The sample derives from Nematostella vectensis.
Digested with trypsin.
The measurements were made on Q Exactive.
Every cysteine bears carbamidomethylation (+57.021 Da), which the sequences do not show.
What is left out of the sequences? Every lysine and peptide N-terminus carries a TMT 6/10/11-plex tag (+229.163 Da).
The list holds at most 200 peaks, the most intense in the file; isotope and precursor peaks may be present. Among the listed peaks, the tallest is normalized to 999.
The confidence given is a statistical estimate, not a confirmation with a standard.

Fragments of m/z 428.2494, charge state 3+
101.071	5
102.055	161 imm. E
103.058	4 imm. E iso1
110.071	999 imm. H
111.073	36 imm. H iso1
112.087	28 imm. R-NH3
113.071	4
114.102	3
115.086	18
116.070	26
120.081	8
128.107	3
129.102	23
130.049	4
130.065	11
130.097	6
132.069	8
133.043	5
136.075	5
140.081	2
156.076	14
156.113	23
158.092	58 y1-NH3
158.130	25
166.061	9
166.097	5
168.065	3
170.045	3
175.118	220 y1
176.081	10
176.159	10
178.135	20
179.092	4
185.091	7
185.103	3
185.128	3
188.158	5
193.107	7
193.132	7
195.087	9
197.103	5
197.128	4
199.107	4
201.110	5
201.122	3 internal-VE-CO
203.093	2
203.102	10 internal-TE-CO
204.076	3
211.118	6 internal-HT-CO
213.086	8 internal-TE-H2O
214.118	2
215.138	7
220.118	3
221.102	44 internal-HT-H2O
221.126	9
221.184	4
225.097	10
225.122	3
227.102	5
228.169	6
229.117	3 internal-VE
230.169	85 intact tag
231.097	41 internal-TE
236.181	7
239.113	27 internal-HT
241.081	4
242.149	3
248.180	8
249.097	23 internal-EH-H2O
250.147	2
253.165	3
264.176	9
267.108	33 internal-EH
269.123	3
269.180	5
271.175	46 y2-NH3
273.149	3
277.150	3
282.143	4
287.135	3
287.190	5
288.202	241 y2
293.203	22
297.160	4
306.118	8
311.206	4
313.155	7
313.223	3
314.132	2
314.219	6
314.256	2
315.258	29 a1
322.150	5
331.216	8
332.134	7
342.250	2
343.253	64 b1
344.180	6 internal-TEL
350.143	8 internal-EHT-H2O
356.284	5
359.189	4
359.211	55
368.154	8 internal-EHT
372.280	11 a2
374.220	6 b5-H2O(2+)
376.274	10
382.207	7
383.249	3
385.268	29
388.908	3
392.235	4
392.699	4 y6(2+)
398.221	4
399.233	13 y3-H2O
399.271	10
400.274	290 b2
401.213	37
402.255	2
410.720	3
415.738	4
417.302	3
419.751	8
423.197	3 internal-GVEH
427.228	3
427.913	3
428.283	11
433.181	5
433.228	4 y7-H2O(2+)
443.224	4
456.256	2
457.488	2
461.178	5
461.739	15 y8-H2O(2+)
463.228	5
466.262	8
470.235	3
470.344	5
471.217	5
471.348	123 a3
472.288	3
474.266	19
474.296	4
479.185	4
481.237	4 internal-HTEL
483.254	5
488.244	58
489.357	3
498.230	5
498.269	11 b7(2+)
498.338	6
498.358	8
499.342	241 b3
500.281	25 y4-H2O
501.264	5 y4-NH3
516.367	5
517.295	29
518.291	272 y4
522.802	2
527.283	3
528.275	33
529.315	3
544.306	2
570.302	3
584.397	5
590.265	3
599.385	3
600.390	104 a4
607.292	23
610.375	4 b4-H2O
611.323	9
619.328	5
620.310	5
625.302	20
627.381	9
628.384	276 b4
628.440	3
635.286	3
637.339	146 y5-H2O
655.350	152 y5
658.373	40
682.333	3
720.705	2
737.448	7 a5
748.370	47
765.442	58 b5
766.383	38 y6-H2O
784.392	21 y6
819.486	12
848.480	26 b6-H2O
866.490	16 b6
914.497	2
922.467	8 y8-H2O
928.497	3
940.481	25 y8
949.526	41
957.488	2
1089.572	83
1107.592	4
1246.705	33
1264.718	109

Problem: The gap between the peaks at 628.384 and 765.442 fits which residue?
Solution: Measured gap 137.058 versus residue mass 137.059: a match to histidine (H).

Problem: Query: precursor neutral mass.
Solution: 1281.726 Da, which is the difference m/z − 1.00728 multiplied by 3.

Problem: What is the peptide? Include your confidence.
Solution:
1. LGVEHTELR [confident]